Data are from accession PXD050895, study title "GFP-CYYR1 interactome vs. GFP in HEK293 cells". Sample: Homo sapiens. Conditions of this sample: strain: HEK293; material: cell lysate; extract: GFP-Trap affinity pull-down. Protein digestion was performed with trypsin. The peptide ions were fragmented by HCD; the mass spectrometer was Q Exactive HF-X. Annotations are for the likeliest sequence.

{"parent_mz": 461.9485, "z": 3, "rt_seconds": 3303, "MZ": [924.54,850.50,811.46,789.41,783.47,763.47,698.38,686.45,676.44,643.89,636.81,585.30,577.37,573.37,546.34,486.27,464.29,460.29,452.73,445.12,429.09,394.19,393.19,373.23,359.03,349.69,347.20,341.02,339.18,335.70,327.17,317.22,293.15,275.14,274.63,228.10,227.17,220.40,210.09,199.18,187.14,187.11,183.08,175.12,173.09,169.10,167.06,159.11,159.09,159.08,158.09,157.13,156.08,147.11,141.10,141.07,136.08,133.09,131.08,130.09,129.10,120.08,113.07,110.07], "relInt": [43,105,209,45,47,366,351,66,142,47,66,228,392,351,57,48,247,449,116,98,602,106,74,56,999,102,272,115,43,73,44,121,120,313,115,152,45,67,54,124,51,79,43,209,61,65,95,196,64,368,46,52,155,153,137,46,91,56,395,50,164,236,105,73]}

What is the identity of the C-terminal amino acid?
R, arginine.

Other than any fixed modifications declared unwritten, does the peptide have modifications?
None.

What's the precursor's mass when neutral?
Mass (neutral) 1382.824 Da, computed as (m/z − 1.00728) × 3.

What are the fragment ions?
175.12 -> y1, 347.20 -> y3, 460.29 -> y4, 573.37 -> y5, 686.45 -> y6, 643.89 -> y11++, 585.30 -> b5, 293.15 -> b5++, 698.38 -> b6, 349.69 -> b6++, 811.46 -> b7, 924.54 -> b8, 158.09 -> y1-NH3, 783.47 -> a7

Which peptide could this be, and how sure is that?
PTRTEIIILATR (99%)

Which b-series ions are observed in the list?
b5, b6, b7 and b8.

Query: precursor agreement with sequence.
Theory gives m/z 461.9488; the error is then -0.6 ppm.